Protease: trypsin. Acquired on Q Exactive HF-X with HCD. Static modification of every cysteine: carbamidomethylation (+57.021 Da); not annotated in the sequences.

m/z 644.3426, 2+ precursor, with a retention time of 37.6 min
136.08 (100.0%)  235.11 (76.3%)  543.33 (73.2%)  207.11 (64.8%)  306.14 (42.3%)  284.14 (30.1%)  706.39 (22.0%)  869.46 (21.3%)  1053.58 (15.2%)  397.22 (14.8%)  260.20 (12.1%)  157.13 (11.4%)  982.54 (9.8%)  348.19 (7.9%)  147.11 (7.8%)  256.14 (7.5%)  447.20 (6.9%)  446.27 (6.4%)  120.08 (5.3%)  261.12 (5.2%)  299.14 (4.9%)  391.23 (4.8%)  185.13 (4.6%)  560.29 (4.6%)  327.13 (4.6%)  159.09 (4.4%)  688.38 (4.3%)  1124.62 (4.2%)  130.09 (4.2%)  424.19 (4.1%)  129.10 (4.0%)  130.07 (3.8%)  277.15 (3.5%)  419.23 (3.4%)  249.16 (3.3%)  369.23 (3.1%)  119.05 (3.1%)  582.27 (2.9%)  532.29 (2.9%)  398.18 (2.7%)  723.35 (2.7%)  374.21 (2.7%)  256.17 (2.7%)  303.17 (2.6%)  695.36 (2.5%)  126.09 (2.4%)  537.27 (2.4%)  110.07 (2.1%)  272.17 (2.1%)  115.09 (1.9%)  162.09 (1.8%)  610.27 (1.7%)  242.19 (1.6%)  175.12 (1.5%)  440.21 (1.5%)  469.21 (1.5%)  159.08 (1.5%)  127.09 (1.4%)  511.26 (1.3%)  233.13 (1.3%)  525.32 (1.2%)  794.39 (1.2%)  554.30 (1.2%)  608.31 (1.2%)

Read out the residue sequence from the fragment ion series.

Neutral precursor mass: 1286.671 Da, from m/z 644.3426 at charge 2+.

The y ions, taken from the C-terminus, build up from water plus a proton (19.018):
y1 147.11: +128.09 = K
y2 260.20: +113.09 = L/I
y3 446.27: +186.07 = W
y4 543.33: +97.06 = P
y5 706.39: +163.06 = Y
y6 869.46: +163.07 = Y
y7 982.54: +113.08 = L/I
y8 1053.58: +71.04 = A
y9 1124.62: +71.04 = A
Between the last y ion and the whole peptide (MH+): 163.06 = Y

From a start of one proton (1.007), the b ions read from the N-terminal end:
b2 235.11: +234.10 = maybe A + Y, or F + S, or H + P; order not shown
b3 306.14: +71.03 = A
b4 419.23: +113.09 = L/I

The matched peptide reads YAALYYPWIK and has a calculated mass of 1286.670 Da. Note that the steps do not separate L from I.

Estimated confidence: 99%
Fragment assignments:
* 129.10 = y1-H2O
* 130.09 = y1-NH3
* 136.08 = immonium Y
* 147.11 = y1
* 157.13 = int. AL-CO
* 159.09 = immonium W
* 185.13 = int. AL
* 207.11 = a2
* 233.13 = int. YP-CO
* 235.11 = b2
* 242.19 = y2-H2O
* 249.16 = int. LY-CO
* 256.17 = int. AAL
* 260.20 = y2
* 261.12 = int. YP
* 277.15 = int. LY
* 284.14 = int. PW
* 299.14 = int. YY-CO
* 306.14 = b3
* 327.13 = int. YY
* 348.19 = int. ALY
* 391.23 = a4
* 397.22 = int. PWI
* 419.23 = b4
* 424.19 = int. YYP
* 440.21 = int. LYY
* 446.27 = y3
* 447.20 = int. YPW
* 511.26 = int. ALYY
* 525.32 = y4-H2O
* 537.27 = int. LYYP
* 543.33 = y4
* 554.30 = y9-NH3 2+
* 560.29 = int. YPWI
* 610.27 = int. YYPW
* 706.39 = y5
* 869.46 = y6
* 982.54 = y7
* 1053.58 = y8
* 1124.62 = y9